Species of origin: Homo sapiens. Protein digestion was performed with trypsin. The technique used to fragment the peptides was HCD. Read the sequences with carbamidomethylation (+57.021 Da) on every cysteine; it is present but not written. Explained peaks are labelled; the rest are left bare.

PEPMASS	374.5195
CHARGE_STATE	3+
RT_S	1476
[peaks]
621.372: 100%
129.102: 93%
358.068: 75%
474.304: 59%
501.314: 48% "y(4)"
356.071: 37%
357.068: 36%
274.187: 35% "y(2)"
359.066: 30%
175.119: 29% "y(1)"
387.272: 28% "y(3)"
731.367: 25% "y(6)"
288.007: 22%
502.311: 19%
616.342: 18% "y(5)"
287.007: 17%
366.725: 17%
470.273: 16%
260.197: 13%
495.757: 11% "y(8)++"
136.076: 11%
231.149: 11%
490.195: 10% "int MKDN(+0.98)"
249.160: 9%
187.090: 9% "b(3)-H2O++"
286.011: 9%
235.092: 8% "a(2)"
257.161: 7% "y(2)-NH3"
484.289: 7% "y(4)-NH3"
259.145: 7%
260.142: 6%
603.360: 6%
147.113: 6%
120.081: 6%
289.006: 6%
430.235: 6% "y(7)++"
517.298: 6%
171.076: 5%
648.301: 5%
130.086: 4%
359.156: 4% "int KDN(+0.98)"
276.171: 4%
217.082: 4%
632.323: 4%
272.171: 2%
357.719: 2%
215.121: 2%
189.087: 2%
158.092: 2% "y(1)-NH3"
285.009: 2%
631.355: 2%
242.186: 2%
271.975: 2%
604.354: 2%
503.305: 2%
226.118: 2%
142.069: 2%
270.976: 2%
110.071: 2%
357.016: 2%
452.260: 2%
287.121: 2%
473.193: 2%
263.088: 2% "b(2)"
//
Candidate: MMKDN(+0.98)NLVR 99%
Formula: C45H80N14O15S2
Calculated monoisotopic mass: 1120.5369 Da
Matched intensity: 27%
Bonds covered: 8 of 8